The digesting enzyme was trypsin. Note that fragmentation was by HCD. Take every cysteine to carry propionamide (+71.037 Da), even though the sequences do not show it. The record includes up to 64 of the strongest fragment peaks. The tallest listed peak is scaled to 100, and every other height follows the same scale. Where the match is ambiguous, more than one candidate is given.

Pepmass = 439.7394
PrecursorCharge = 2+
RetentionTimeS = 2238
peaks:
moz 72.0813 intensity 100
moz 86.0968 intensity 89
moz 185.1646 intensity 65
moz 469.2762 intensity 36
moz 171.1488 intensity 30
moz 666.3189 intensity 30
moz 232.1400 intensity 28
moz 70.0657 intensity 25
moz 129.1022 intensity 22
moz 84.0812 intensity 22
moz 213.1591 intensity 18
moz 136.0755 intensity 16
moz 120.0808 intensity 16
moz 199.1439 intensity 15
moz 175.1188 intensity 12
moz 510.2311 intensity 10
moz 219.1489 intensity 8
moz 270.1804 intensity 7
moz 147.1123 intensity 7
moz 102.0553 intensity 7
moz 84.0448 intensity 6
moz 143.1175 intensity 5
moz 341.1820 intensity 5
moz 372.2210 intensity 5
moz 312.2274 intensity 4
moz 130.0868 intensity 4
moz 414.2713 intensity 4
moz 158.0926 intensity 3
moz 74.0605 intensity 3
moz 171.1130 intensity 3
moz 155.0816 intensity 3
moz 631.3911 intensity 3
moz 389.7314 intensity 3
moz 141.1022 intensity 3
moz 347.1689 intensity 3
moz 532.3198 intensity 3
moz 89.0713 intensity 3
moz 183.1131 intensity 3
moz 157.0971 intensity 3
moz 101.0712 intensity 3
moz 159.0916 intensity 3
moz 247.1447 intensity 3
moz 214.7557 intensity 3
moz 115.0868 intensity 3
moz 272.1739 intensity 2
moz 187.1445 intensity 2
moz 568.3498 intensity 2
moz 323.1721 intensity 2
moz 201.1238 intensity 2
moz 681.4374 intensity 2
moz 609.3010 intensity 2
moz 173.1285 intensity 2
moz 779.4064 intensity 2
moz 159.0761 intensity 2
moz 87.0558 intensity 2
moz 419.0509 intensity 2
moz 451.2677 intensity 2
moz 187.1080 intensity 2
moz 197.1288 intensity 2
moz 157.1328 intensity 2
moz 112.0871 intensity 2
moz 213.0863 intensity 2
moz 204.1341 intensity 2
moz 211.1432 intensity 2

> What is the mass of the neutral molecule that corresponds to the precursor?
877.464 Da, which is the difference m/z − 1.00728 multiplied by 2.

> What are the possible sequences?
VLGVYDGR, probability 0.99

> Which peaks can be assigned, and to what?
72.0813 imm V
86.0968 imm L/I
112.0871 imm R-NH3
129.1022 int. GV-CO
136.0755 imm Y
143.1175 int. LG-CO
157.0971 int. GV
158.0926 y1-NH3
171.1130 int. LG
175.1188 y1
185.1646 a2
213.1591 b2
232.1400 y2
270.1804 b3
347.1689 y3
510.2311 y4
532.3198 b5
609.3010 y5
666.3189 y6
779.4064 y7

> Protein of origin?
Uncharacterized protein (PANT1444_LOCUS8894, A0A7S0EHN6, Phaeocystis antarctica), residues 48 to 55.

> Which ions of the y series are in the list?
y1, y2, y3, y4, y5, y6 and y7.

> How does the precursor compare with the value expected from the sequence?
The computed m/z is 439.7402; the error is therefore -1.7 ppm.

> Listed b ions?
b2, b3 and b5.